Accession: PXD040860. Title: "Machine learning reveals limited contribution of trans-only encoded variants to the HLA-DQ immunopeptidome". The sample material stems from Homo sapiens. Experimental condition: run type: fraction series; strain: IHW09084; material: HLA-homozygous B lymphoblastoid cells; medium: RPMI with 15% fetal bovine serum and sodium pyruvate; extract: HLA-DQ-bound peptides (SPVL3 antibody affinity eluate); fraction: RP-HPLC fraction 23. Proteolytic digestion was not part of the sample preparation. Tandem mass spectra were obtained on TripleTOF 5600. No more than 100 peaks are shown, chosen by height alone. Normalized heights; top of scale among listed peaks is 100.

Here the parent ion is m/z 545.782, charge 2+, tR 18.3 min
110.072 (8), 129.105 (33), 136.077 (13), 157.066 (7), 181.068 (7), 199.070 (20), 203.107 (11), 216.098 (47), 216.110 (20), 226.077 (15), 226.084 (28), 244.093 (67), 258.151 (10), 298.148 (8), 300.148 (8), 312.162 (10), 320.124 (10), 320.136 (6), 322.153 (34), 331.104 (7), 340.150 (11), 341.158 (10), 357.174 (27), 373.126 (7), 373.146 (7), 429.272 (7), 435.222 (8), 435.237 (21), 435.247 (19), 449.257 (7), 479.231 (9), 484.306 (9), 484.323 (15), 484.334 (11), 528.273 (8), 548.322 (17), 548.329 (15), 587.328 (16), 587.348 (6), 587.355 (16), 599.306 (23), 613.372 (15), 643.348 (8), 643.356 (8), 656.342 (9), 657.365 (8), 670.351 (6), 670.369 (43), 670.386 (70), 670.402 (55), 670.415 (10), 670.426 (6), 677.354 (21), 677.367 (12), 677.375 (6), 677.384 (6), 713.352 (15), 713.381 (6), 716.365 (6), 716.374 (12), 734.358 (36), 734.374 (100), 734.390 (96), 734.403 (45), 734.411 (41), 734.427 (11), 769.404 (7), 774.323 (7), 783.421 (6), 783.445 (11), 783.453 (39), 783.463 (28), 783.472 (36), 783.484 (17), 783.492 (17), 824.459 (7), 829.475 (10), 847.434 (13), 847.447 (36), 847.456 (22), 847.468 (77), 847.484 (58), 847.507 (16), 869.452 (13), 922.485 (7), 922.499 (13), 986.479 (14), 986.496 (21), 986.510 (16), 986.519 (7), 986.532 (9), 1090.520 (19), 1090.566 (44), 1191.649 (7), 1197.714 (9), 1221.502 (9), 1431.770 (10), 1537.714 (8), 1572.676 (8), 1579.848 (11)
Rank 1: NEIGELIRM[Oxidation]
ID confidence: near certain
Next best: nothing close
Modifications: oxidation on M9
Calculated mass: 1089.5488 Da
Intensity explained: 31%
Bonds covered: 6 of 8
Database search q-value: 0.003
From protein: U5 small nuclear ribonucleoprotein 200 kDa helicase (SNRNP200, O75643)
Residues: 1159-1167
Organism: Homo sapiens
Neutral mass: 1089.549 Da
Order taken from the database: N1-E2, R8-M9
Ion assignments:
322.153	y2
435.237	y3
548.322	y4
677.367	y5
734.390	y6
847.468	y7
244.093	b2
357.174	b3
769.404	b7
484.323	y4-CH4SO
670.386	y6-CH4SO
716.374	y6-H2O
783.472	y7-CH4SO
829.475	y7-H2O
226.084	b2-H2O
340.150	b3-NH3
216.098	a2